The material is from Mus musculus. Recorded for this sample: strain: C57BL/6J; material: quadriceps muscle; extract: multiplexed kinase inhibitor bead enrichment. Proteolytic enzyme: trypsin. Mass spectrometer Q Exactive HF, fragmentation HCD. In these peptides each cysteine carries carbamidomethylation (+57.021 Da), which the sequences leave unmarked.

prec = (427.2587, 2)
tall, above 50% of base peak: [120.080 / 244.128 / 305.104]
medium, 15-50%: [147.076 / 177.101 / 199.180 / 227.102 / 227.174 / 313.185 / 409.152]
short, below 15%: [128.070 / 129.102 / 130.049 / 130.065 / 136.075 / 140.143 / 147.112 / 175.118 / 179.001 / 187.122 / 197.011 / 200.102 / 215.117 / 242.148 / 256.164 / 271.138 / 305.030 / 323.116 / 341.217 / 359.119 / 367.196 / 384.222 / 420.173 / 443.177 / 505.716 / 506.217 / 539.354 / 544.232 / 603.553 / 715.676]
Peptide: LLLQAAPQ 95%
Modifications: none
Chemical formula: C39H68N10O11
Theoretical neutral mass: 852.5069 Da
Error: -4.7 ppm
Matched intensity: 39%
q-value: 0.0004
Source protein: Titin (Ttn, A2ASS6)
Protein positions: 32409-32416
Protein's organism: Mus musculus
Neutral mass: 852.503 Da
Annotated peaks: 244.128: y(2), 199.180: a(2), 147.076: y(1), 227.174: b(2), 313.185: LQA internal, 227.102: y(2)-NH3, 384.222: LQAA internal, 130.049: y(1)-NH3, 271.138: QAA internal, 539.354: b(5)